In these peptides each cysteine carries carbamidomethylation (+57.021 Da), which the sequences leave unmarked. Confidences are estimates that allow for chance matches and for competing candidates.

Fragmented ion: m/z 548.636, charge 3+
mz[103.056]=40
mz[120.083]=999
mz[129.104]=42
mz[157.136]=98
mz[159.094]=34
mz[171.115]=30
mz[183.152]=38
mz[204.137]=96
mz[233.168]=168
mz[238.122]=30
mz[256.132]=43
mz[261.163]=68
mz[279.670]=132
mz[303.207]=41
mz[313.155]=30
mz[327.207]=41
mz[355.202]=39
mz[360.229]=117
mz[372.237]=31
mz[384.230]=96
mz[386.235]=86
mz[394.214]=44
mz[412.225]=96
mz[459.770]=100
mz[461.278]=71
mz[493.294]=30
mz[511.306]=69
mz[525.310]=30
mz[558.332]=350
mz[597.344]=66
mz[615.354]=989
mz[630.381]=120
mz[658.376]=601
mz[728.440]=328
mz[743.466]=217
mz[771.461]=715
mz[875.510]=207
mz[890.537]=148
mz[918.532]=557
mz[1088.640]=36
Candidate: AIQAWLLSHYQWK - 60%
Precursor neutral mass: 1642.886 Da
Labelled peaks: a2 at 157.136 | imm. W at 159.094 | b4 at 384.230

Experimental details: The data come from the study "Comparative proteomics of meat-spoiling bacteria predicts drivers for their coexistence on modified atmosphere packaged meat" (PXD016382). Experimental condition: material: bacterial cells; medium: meat simulation medium; time: exponential growth phase. Proteolysis: trypsin. MS instrument: Q Exactive HF-X | fragmentation: HCD.